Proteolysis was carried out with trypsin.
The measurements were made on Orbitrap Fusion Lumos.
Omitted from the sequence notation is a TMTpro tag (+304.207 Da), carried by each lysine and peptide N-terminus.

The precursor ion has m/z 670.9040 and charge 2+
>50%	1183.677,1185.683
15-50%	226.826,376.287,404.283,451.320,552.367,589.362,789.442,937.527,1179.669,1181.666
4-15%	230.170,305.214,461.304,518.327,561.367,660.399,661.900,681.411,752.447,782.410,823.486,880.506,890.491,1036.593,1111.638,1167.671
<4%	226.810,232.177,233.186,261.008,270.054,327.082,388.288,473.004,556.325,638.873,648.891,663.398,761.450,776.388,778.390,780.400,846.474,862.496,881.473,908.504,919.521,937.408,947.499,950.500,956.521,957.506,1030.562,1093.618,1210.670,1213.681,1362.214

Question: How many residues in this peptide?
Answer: Residue count: 8.

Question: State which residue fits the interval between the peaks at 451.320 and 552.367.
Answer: They sit 101.047 apart, and that matches threonine (T) (residue mass 101.048).

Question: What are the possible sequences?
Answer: VGGAAQ[+0.9840]TK 99%

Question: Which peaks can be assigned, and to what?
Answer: y1 at 451.32 | y2 at 552.37 | y3 at 681.41 | y4 at 752.45 | y5 at 823.49 | y6 at 880.51 | y7 at 937.53 | b1 at 404.28 | b2 at 461.30 | b3 at 518.33 | b4 at 589.36 | b5 at 660.40 | b6 at 789.44 | b7 at 890.49 | y3-18 at 663.40 | y6-18 at 862.50 | y7-18 at 919.52 | a1 at 376.29 | a4 at 561.37 | a6 at 761.45 | precursor-18^2 at 661.90 | intact tag at 305.21

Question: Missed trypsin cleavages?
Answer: No missed cleavages.